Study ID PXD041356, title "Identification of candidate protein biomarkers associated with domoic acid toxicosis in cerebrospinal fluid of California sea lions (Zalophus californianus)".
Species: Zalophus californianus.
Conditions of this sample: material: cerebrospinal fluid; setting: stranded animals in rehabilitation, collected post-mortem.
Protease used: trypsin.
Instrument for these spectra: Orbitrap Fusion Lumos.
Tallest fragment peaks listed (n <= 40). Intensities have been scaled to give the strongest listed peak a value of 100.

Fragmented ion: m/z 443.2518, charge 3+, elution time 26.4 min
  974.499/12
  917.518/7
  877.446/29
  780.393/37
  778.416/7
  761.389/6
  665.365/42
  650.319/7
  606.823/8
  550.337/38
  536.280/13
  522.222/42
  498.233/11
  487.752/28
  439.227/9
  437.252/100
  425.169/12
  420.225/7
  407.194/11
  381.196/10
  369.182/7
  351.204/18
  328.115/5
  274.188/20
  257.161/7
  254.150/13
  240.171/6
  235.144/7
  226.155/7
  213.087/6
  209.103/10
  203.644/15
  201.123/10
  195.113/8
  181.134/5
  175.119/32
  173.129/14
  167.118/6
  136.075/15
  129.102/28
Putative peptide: KKPPPDDIYVR (0.99)
Formula: C61H98N16O17
Theoretical neutral mass: 1326.7296 Da
Error: +3.0 ppm
Intensity explained: 80%
Protein match: glutathione transferase (LOC113926411, A0A6J2DLD7)
Location: 204-214
Species: Zalophus californianus
Order not fixed by the main ion series: none
Interpreted peaks: {"175.12": "y1", "274.19": "y2", "437.25": "y3", "550.34": "y4", "665.37": "y5", "780.39": "y6", "877.45": "y7", "439.23": "y7^2", "974.50": "y8", "487.75": "y8^2", "536.28": "y9^2", "129.10": "b2^2", "226.16": "b4^2", "778.42": "b7", "257.16": "y2-NH3", "420.23": "y3-NH3", "240.17": "b2-NH3", "761.39": "b7-NH3", "381.20": "b7-NH3^2", "167.12": "int. PP-CO", "195.11": "int. PP", "213.09": "int. PD", "328.12": "int. PDD", "407.19": "int. PPPD", "425.17": "int. PPDD", "522.22": "int. PPPDD", "136.08": "Imm-Y"}